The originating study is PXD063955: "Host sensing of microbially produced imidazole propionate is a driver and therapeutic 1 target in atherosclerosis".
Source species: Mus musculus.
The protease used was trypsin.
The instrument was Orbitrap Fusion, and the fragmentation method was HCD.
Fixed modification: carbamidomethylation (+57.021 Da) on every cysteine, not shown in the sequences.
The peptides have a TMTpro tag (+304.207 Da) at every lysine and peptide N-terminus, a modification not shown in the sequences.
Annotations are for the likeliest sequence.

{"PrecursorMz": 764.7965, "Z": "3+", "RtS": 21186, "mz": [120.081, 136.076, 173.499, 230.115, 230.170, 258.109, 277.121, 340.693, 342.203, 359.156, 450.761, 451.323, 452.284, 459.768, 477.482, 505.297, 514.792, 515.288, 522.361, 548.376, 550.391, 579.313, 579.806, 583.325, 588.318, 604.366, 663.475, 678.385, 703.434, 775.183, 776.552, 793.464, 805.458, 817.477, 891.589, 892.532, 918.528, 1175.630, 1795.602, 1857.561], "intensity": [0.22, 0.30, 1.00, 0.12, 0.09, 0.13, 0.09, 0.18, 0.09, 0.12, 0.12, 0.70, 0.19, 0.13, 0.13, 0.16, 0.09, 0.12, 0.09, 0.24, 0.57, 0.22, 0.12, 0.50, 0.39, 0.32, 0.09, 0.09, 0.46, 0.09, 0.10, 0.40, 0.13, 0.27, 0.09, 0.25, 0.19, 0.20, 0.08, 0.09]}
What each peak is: y1 = 451.323; y2 = 550.391; b4 = 703.434; b3 = 604.366; b5 = 817.477; b8 = 1175.630; b6 = 918.528; b2 = 505.297; int(TQE) = 359.156; y3 = 663.475; int(LLD) = 342.203; y5 = 891.589
Call: EAVVNTQELLDLLVK, secure, 99%
Modified residues: only the fixed ones
Chemical formula: C91[13C]14H180N20[15N]4O31
Precursor error: +3.5 ppm
Share of listed intensity explained: 37%
Backbone bonds with an ion: 10 of 14
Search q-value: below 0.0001